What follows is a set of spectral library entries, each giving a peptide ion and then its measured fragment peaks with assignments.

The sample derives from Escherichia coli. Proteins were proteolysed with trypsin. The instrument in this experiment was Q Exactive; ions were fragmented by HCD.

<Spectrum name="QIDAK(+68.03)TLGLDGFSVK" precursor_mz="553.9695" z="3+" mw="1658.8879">
<masses>101.071 110.071 120.081 129.066 129.102 130.087 143.118 147.113 152.107 169.134 171.113 187.144 196.144 197.129 214.155 215.139 225.124 242.150 246.181 274.119 280.165 286.140 292.128 298.176 303.145 312.671 333.213 339.167 340.151 345.185 345.682 351.204 354.190 357.177 363.197 369.213 383.193 387.728 389.145 410.203 411.188 427.231 428.213 445.242 466.231 480.282 484.238 511.252 537.304 606.324 607.315 624.333 652.330 689.363 690.353 707.372 708.363 725.385 765.415 804.422 822.435 877.474 935.523 1036.571</masses>
<heights>45 85 126 32 68 52 126 119 999 86 65 94 32 236 86 34 65 50 54 35 92 38 44 37 47 41 155 42 95 86 38 37 114 39 30 30 114 59 66 51 36 147 77 76 49 36 46 42 233 68 41 43 319 83 54 116 58 50 106 31 509 40 82 45</heights>
<annotation>"a1" "" "imm F" "" "y1-H2O" "y1-NH3" "internal LG-CO" "y1" "" "" "internal LG" "internal TL-CO" "" "internal TL-H2O" "a2" "internal TL" "b2-NH3" "b2" "y2" "internal GFS-H2O" "internal K(+68.03)T-H2O" "internal GLD" "internal GFS" "internal K(+68.03)T" "" "b5++" "y3" "b3-H2O" "b3-NH3" "" "" "internal AK(+68.03)T-H2O" "b6-H2O++" "b3" "b6++" "internal AK(+68.03)T" "internal DAK(+68.03)" "" "" "b4-H2O" "b4-NH3" "" "b4" "" "" "y4" "internal DAK(+68.03)T" "" "y5" "b5-H2O" "" "b5" "y6" "" "" "b6-H2O" "b6-NH3" "b6" "y7" "y8-H2O" "y8" "b8-H2O" "y9" "y10"</annotation>
</Spectrum>
Probability correct: 99%